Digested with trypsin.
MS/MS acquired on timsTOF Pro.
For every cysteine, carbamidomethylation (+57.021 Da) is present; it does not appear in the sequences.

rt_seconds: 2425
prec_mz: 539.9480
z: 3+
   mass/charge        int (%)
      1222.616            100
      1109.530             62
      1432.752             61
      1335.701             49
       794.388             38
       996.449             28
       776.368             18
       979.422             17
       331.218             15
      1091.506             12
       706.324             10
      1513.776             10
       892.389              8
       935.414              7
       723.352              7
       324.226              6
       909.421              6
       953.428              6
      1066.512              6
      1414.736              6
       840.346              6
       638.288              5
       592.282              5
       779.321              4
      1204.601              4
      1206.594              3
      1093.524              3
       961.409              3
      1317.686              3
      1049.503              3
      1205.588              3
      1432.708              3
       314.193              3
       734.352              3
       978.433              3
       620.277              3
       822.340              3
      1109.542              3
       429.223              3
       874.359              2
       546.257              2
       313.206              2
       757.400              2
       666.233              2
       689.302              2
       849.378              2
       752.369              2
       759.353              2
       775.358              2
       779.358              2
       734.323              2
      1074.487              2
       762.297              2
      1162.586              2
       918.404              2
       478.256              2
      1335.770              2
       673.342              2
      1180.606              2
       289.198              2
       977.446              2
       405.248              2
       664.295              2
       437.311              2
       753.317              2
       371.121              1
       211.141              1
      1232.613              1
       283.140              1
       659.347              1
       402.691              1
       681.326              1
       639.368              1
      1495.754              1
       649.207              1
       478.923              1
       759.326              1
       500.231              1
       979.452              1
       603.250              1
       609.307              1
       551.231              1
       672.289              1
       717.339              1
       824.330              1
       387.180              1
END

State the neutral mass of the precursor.
First m/z − 1.00728, then × 3: 1616.822 Da.

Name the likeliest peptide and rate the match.
NAPIILSDANYDRR (confidence 99%)

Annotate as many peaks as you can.
283.140 -> b3 | 313.206 -> y2-H2O | 314.193 -> y2-NH3 | 324.226 -> PII internal | 331.218 -> y2 | 429.223 -> y3-NH3 | 437.311 -> PIIL internal | 478.256 -> y12+++ | 592.282 -> y4-NH3 | 609.307 -> y4 | 639.368 -> PIILSD internal | 659.347 -> y11-H2O++ | 706.324 -> y5-NH3 | 723.352 -> y5 | 794.388 -> y6 | 892.389 -> y7-NH3 | 909.421 -> y7 | 978.433 -> y8-H2O | 979.422 -> y8-NH3 | 996.449 -> y8 | 1109.530 -> y9 | 1204.601 -> y10-H2O | 1205.588 -> y10-NH3 | 1206.594 -> y10-NH3 M+1 | 1222.616 -> y10 | 1317.686 -> y11-H2O | 1335.701 -> y11 | 1414.736 -> y12-H2O | 1432.752 -> y12